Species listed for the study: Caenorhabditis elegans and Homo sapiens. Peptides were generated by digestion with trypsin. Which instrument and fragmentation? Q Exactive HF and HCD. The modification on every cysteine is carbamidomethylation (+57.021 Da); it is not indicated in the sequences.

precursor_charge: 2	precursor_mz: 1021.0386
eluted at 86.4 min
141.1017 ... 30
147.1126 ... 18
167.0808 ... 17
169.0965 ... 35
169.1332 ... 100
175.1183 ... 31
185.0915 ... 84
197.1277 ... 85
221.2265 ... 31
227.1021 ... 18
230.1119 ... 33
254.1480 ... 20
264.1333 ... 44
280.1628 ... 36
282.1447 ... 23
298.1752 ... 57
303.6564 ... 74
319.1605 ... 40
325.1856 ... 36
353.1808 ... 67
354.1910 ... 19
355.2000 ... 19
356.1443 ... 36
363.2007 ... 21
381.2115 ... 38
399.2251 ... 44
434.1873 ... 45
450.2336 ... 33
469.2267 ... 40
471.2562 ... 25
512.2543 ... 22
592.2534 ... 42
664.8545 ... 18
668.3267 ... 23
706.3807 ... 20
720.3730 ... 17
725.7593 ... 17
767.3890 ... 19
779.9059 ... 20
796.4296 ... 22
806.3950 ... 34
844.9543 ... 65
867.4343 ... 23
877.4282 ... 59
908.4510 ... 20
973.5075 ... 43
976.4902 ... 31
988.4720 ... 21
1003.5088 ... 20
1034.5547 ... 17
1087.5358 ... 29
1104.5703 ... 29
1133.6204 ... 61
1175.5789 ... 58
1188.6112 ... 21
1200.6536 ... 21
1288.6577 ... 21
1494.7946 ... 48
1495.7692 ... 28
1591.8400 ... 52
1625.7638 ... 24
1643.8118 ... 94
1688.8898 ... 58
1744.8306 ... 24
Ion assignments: y10 = 1133.6204; y13 +PYT = 1494.7946; y14 +P = 1591.8400; y14(2+) = 796.4296; y15 +P = 1688.8898; y15(2+) = 844.9543; b2 +PS = 185.0915; b3 +P = 282.1447; b4 +A = 353.1808; b5 +P = 450.2336; b9 = 908.4510; b14(2+) = 720.3730; y4-H2O = 471.2562; b2-H2O = 167.0808; b3-H2O = 264.1333; a3 = 254.1480; a4 = 325.1856; PAPP internal = 363.2007
Top hit: PSPAPPPYTPPTHVLQTQI
Reliability: high, 90%
Could also be: none close
Modifications: none; Backbone bonds with an ion: 7 of 18; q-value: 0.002; Organism: Homo sapiens; Observed mass: 2040.063 Da; Order taken from the database: P1-S2, P7-T9, P10-V14, L15-I19